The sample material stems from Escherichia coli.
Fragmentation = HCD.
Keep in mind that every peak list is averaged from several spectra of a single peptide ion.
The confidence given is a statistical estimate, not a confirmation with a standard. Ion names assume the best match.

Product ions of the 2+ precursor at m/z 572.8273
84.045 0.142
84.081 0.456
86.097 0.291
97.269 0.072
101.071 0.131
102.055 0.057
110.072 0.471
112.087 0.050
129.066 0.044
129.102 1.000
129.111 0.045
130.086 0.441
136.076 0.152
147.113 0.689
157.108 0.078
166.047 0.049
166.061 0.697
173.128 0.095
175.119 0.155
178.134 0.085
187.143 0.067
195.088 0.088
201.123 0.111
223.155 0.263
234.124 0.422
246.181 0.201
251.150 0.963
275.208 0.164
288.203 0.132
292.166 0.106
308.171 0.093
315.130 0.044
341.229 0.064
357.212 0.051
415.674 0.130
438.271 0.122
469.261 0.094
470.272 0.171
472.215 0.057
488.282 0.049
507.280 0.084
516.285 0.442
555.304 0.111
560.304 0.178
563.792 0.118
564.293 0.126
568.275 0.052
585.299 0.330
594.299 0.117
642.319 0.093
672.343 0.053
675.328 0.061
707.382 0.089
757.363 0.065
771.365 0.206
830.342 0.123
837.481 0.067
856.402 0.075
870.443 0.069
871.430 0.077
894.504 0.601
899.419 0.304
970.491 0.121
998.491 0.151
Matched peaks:
imm K-NH3: 84.081
imm L/I: 86.097
imm H: 110.072
y1-H2O: 129.102
y1-NH3: 130.086
imm Y: 136.076
y1: 147.113
internal HG: 195.088
a2: 223.155
b2: 251.150
y2: 275.208
internal YK: 292.166
b3: 308.171
y3: 438.271
y9-H2O^2: 507.280
y9^2: 516.285
b6: 594.299
b7: 707.382
y7: 837.481
b8: 870.443
y8: 894.504
Shortlist:
1) IHGTANIYKK, probability 0.99
Molecular formula: C52H85N15O14; Matched intensity: 55%; Backbone bonds with an ion: 7 of 9; Taxon: Escherichia coli; Residues whose order the peaks leave open: T4-N6